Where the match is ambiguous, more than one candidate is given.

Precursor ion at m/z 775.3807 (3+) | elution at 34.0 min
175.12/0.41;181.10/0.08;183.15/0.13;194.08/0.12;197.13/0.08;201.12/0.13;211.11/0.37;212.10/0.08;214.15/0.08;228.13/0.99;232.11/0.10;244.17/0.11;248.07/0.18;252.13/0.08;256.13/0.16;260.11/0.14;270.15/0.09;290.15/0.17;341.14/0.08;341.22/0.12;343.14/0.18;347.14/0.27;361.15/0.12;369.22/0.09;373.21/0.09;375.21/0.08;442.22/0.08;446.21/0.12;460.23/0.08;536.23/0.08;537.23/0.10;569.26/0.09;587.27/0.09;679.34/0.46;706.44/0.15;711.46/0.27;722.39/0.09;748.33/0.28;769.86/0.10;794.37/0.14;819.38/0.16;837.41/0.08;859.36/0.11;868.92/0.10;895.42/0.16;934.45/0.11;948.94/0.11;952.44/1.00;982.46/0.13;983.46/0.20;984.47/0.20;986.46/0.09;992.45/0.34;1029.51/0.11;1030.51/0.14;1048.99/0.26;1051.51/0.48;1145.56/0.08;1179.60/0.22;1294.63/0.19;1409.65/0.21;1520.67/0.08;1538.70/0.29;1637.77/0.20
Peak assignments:
| m/z | ion |
|---|---|
| 175.12 | y1 +R |
| 290.15 | y2 +D |
| 679.34 | y5 +FLE |
| 794.37 | y6 +D |
| 895.42 | y7 +T |
| 952.44 | y8 +G |
| 1051.51 | y9 +V |
| 1179.60 | y10 +K |
| 1294.63 | y11 +D |
| 1409.65 | y12 +D |
| 1538.70 | y13 +E |
| 769.86 | y13^2 |
| 1637.77 | y14 +V |
| 819.38 | y14^2 |
| 868.92 | y15^2 +V |
| 948.94 | y16^2 +C[+57.0215] |
| 992.45 | y17^2 +S |
| 1048.99 | y18^2 +I |
| 228.13 | b2 +VQ |
| 341.22 | b3 +I |
| 211.11 | b2-NH3 |
| 201.12 | IS internal |
| 232.11 | C[+57.0215]V-CO internal |
| 248.07 | SC[+57.0215] internal |
| 260.11 | C[+57.0215]V internal |
| 343.14 | ISC[+57.0215]-H2O internal |
| 347.14 | SC[+57.0215]V internal |
| 361.15 | ISC[+57.0215] internal |
| 446.21 | SC[+57.0215]VV internal |
Best candidate: VQISC[+57.0215]VVEDDKVGTDFLEDR (highly likely)
PTMs: carbamidomethylation on C5
Elemental formula: C98H158N26O37S
Calculated mass: 2323.1002 Da
Precursor error: +8.6 ppm
Bond coverage: 16 of 19
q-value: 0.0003
Precursor neutral mass: 2323.120 Da

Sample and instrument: The analysed material came from Trichuris suis. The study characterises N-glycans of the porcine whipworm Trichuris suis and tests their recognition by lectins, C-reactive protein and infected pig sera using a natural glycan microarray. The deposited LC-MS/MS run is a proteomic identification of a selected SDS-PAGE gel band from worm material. Digestion enzyme: trypsin. The peptides were measured on Q Exactive.